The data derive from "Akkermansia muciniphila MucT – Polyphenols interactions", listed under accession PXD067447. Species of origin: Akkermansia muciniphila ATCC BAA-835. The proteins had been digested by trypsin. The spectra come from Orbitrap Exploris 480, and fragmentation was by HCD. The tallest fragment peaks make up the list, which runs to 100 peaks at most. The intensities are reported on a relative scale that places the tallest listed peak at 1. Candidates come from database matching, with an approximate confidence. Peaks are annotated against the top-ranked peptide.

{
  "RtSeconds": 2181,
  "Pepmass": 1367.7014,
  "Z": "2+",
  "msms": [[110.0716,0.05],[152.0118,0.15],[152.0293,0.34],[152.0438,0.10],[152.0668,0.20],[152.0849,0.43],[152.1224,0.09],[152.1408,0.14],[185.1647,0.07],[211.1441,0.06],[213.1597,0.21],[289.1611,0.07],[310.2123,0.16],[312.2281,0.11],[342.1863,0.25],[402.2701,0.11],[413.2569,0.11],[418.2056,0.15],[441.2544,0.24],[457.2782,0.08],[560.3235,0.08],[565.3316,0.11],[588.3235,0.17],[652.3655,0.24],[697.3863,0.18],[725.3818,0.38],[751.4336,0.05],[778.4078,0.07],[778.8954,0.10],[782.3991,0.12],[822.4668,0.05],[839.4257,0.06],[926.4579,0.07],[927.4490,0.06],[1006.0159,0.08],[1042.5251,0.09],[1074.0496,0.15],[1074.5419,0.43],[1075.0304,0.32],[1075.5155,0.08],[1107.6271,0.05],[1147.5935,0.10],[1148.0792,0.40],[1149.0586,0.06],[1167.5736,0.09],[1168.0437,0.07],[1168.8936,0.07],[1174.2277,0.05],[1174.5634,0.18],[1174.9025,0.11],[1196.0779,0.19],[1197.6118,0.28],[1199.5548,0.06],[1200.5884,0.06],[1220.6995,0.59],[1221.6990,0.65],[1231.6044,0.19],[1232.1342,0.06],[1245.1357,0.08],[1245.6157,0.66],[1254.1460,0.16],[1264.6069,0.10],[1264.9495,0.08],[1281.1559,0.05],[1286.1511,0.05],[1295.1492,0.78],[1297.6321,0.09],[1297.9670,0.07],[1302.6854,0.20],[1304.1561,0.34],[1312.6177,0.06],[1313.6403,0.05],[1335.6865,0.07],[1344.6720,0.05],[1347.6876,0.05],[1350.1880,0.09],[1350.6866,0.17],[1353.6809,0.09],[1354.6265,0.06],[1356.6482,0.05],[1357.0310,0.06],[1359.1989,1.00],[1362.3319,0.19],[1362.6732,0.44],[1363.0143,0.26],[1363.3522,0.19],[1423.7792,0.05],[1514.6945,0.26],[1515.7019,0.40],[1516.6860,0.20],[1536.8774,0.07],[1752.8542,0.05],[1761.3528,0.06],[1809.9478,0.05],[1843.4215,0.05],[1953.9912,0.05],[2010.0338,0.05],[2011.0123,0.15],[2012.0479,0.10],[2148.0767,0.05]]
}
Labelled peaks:
- 402.2701: y4
- 565.3316: y5 +Y
- 652.3655: y6 +S
- 751.4336: y7 +V
- 822.4668: y8 +A
- 1107.6271: y10 +RE
- 1220.6995: y11 +I
- 2010.0338: y20
- 1074.0496: y21(2+) +H
- 1147.5935: y22(2+) +F
- 342.1863: b3 +MPL
- 441.2544: b4 +V
- 588.3235: b5 +F
- 725.3818: b6 +H
- 782.3991: b7 +G
- 839.4257: b8 +G
- 926.4579: b9 +S
- 1199.5548: b12 +GSE
- 1312.6177: b13 +L
- 1514.6945: b15 +SD
- 1245.1357: y24-NH3(2+)
- 1286.1511: b25-NH3(2+)
- 413.2569: a4
- 560.3235: a5
- 697.3863: a6
- 1359.1989: precursor-NH3(2+)
- 310.2123: int PLV
- 110.0716: imm H
- 1221.6990: y11 isotope
- 1515.7019: b15 isotope
Suggested sequence: MPLVFHGGSGSELSDIREAVSYGVVK
Estimated probability: 99%
Not ruled out: none
PTMs: none; Mass error: +3.2 ppm; Explained intensity: 36%; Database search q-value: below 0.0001; Protein match: Fructose-bisphosphate aldolase (Amuc_0721, B2UQ23); Protein positions: 244-269; Taxon: Akkermansia muciniphila; Measured neutral mass: 2733.388 Da; Order not shown by the fragments: M1-L3, G10-E12, S14-D15, R17-E18, G23-K26